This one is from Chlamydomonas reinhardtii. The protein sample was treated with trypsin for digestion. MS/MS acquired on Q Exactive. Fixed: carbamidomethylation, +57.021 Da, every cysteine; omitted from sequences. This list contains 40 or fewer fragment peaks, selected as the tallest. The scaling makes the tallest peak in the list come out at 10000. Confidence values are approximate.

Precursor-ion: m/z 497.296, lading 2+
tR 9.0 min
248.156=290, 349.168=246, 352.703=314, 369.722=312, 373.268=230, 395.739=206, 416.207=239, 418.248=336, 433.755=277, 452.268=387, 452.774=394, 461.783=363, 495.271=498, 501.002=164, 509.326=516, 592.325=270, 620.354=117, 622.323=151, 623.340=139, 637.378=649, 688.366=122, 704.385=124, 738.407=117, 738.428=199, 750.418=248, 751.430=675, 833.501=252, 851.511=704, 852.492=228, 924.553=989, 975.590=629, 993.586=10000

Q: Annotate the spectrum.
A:
509.326 → y4
637.378 → y5
738.428 → y6
369.722 → y6^2
851.511 → y7
461.783 → y8^2
622.323 → b6
750.418 → b7
620.354 → y5-NH3
833.501 → y7-H2O
452.774 → y8-H2O^2
993.586 → p

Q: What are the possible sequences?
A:
- AALTQHKPK, probability 0.99

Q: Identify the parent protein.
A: alanine--glyoxylate transaminase (CHLRE_06g294650v5, A8JFJ2), residues 174 to 182.

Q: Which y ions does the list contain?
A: y4, y5, y6, y7 and y8.

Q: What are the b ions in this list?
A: b6 and b7.